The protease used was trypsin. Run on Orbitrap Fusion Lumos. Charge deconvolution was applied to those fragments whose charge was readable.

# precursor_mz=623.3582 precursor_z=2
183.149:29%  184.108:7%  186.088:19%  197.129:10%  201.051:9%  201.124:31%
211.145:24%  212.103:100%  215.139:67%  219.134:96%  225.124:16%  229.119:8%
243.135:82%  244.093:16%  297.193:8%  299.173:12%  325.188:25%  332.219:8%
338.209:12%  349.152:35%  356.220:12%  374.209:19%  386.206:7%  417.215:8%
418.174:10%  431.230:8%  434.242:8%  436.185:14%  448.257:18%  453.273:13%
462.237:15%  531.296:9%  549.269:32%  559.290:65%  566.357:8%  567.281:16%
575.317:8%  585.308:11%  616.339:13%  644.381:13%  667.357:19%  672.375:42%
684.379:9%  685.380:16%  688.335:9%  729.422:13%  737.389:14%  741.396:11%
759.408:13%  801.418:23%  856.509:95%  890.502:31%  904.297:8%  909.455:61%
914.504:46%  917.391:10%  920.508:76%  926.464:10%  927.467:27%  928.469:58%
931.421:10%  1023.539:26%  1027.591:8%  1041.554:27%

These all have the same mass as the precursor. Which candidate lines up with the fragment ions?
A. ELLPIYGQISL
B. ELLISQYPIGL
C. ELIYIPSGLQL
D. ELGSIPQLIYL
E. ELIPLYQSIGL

A fits best.

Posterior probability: 0.99
What each peak is: 219.134 is y2, 332.219 is y3, 890.502 is y8, 243.135 is b2, 356.220 is b3, 453.273 is b4, 566.357 is b5, 729.422 is b6, 914.504 is b8, 1027.591 is b9, 201.124 is y2-H2O, 225.124 is b2-H2O, 338.209 is b3-H2O, 215.139 is a2, 299.173 is internal GQI, 349.152 is internal YGQ, 374.209 is internal PIY, 386.206 is internal GQIS, 431.230 is internal PIYG, 462.237 is internal IYGQ, 559.290 is internal PIYGQ, 672.375 is internal PIYGQI